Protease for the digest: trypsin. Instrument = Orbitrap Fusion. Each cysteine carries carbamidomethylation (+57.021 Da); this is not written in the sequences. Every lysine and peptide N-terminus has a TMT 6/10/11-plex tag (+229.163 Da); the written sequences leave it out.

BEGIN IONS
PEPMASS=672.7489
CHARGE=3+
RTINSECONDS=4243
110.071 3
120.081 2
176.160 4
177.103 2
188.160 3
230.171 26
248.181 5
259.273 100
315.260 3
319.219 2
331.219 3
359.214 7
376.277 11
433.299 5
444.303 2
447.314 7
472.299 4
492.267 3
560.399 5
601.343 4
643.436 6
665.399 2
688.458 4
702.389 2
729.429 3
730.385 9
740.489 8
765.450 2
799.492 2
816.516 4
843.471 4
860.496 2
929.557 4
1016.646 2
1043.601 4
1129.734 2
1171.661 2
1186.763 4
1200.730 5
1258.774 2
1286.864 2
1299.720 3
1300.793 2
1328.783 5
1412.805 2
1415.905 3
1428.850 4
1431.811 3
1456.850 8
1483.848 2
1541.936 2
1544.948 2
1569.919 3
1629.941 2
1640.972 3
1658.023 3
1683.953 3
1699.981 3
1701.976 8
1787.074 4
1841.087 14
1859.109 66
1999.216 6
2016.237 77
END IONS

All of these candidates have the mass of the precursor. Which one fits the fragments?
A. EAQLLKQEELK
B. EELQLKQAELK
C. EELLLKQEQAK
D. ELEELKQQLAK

D, sequence ELEELKQQLAK.

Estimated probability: 99%
Assigned peaks:
2016.24  precursor
230.17  intact tag
376.28  y1
730.39  b4
1456.85  b8
359.21  b1
447.31  y2
560.40  y3
1200.73  b6
1328.78  b7
472.30  b2
816.52  y5
843.47  b5
1428.85  a8
688.46  y4
601.34  b3
331.22  a1
1569.92  b9
1658.02  y10
1640.97  b10
1415.91  y8
1286.86  y7
1541.94  a9
1300.79  a7
799.49  y5-17
702.39  a4
444.30  a2
1544.95  y9